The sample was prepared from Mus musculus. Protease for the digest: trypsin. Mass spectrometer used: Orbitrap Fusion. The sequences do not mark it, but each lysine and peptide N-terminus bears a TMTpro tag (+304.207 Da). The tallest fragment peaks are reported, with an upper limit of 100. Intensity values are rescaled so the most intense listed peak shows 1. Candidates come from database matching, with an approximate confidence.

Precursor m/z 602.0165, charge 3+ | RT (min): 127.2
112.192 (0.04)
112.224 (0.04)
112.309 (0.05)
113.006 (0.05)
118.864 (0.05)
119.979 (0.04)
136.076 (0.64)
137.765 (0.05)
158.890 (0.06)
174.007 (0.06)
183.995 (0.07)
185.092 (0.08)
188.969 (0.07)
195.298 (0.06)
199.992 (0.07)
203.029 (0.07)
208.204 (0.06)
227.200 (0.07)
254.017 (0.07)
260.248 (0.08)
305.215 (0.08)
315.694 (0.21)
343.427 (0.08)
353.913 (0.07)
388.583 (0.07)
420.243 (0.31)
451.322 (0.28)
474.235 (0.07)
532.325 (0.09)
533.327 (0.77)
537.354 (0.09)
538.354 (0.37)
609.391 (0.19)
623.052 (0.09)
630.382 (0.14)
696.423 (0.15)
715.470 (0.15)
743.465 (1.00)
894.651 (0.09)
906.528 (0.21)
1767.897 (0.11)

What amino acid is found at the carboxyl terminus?
It is lysine (K).

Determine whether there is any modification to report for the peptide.
No, none to report.

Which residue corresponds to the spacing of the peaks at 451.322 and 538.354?
For a gap of 87.032, the match is serine (S), with residue mass 87.032.

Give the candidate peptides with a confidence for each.
DLPIYTTSASK (99%)

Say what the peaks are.
136.076 imm Y | 305.215 intact tag | 420.243 b1 | 451.322 y1 | 533.327 b2 | 538.354 y2 | 609.391 y3 | 630.382 b3 | 696.423 y4 | 715.470 a4 | 743.465 b4 | 906.528 b5

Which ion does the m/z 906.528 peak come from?
Ion: b5. m/z: 906.528. Corresponds to the first 5 residues (DLPIY), charge 1+.

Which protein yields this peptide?
Palmitoyltransferase ZDHHC20 (Zdhhc20, Q5Y5T1), residues 113 to 123.

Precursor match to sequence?
Error +0.1 ppm vs. calculated m/z 602.0164.